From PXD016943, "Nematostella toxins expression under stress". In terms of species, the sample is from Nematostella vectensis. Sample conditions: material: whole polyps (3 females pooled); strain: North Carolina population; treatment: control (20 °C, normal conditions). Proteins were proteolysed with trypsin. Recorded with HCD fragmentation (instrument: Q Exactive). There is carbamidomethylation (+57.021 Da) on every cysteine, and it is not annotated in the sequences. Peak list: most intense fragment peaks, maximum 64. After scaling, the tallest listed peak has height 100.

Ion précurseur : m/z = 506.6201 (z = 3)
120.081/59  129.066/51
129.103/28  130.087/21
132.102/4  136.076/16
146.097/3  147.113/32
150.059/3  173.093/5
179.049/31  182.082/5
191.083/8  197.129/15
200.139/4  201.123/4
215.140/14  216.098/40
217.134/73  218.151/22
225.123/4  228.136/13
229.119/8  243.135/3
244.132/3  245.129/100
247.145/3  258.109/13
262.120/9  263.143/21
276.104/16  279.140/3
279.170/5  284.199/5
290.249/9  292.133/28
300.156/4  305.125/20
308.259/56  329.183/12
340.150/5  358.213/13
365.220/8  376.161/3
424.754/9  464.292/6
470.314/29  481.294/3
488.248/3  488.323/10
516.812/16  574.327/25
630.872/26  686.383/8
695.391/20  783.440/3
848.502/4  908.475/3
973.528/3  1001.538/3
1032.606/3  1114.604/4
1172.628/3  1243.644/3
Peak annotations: y1 +K = 147.113, y2 +A = 218.151, y3 +F = 365.220, y4 +V = 464.292, y7 +IRD = 848.502, y7 2+ = 424.754, y8 2+ +L = 481.294, y9 2+ +A = 516.812, y10 2+ +D = 574.327, y11 2+ +L = 630.872, y12 2+ +E = 695.391, b2 +GA = 129.066, b3 +E = 258.109, y1-H2O = 129.103, y1-NH3 = 130.087, y2-H2O = 200.139, y2-NH3 = 201.123, y12-H2O 2+ = 686.383, internal-LDA = 300.156, Imm-F = 120.081
Peptide matches: {"GAELDALIRDVFAK": 0.99}
Mods: none
Chemical formula: C68H112N18O21
Theoretical neutral mass: 1516.8249 Da
Precursor mass error: +8.9 ppm
Cleavages seen: 10 of 13
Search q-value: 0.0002
Protein: EF-hand domain-containing protein (NEMVEDRAFT_v1g201060, A7RRJ4)
Order not shown by the fragments: G1-A2, I8-D10